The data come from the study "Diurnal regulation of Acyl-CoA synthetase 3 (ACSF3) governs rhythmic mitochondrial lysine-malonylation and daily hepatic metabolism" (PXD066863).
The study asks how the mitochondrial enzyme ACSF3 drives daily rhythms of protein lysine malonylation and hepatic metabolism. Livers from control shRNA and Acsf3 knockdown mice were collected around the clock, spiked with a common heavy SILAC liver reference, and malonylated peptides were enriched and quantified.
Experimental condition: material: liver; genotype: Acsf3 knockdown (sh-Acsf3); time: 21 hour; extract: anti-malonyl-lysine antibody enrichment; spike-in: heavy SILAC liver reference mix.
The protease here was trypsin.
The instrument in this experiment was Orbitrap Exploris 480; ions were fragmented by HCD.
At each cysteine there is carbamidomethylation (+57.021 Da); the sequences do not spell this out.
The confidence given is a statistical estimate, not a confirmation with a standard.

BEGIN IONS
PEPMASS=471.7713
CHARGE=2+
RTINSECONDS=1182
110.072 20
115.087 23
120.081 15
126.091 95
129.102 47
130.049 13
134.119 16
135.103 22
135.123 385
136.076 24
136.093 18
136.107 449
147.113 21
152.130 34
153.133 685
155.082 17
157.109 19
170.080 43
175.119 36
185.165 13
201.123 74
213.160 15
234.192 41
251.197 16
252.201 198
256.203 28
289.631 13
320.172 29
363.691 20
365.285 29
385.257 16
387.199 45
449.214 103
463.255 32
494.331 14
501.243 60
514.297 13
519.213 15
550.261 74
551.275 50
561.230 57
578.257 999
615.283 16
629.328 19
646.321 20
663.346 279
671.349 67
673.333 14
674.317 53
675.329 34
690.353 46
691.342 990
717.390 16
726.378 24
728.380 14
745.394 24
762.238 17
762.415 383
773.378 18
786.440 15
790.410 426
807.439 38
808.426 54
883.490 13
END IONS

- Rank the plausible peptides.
  DHVPELVK[Label:13C(6)] (very likely)

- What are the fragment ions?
  immonium H 110.072; y1-H2O 135.123; y1-NH3 136.107; y1 153.133; int. LV-CO 185.165; int. LV 213.160; y2-H2O 234.192; y2 252.201; b5 2+ 289.631; y3 365.285; b4 449.214; parent-NH3 2+ 463.255; y4 494.331; a5 550.261; b5 578.257; a6 663.346; b6-H2O 673.333; b6 691.342; a7 762.415; b7 790.410

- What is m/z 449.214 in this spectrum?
  What appears at m/z 449.214 is b4, namely the first 4 residues (DHVP), charge 1+.

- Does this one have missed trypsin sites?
  Count: 0.